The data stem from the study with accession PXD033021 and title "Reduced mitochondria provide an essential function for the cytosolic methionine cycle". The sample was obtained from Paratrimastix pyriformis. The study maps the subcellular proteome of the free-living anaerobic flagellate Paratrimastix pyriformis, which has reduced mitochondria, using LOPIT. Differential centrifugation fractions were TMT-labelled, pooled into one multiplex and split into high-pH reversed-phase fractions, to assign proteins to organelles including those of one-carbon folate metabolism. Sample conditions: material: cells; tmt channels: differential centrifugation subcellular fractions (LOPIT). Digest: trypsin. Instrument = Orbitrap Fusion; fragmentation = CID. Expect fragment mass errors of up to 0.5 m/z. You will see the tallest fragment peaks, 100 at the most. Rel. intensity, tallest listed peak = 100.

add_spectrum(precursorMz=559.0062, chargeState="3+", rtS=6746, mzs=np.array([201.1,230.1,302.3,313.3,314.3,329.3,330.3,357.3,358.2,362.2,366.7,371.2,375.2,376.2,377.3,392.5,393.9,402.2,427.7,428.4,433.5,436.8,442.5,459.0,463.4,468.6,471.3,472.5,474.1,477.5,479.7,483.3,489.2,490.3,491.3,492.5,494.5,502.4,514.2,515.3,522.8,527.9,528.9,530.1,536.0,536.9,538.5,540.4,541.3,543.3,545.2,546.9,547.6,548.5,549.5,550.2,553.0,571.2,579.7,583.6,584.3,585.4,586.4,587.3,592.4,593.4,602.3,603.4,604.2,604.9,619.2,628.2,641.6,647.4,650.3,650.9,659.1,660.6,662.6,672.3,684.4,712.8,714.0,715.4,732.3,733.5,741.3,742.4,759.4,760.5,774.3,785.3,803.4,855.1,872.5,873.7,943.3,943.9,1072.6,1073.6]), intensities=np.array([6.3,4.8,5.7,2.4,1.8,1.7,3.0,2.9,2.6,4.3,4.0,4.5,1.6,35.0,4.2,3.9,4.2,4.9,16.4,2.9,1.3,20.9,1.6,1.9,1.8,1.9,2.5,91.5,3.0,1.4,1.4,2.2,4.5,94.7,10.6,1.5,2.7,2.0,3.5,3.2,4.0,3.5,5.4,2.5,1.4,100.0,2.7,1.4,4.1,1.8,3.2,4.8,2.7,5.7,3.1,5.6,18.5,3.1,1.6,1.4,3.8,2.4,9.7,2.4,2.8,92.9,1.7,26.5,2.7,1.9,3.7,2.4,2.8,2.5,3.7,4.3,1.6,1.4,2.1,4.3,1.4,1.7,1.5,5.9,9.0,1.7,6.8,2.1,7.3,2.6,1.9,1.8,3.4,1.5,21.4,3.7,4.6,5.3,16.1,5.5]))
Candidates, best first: {"[+229.1629]-VIETSLAELNK[+229.1629]": "99%"}
Molecular formula: C69[13C]8H133N15[15N]2O23; Mass error: -0.1 ppm; Protein match: Small ribosomal subunit protein eS1 (PAPYR_7899, A0ABQ9YMN6); Residues: 66-76; Species: Paratrimastix pyriformis; Precursor neutral mass: 1673.997 Da; Residues whose order the peaks leave open: V1-S5
Fragment ions: y1 at 376.2 | y1+i at 377.3 | y5^2 at 402.2 | b6-H2O^2 at 427.7 | b6^2 at 436.8 | b7^2 at 472.5 | y2 at 490.3 | y2+i at 491.3 | b8^2 at 536.9 | y3-NH3 at 586.4 | y3-NH3+i at 587.3 | b9^2 at 593.4 | y3 at 603.4 | y3+i at 604.2 | y4-NH3 at 715.4 | y4 at 732.3 | y4+i at 733.5 | b5 at 759.4 | b5+i at 760.5 | y5 at 803.4 | b6 at 872.5 | b8 at 1072.6 | b8+i at 1073.6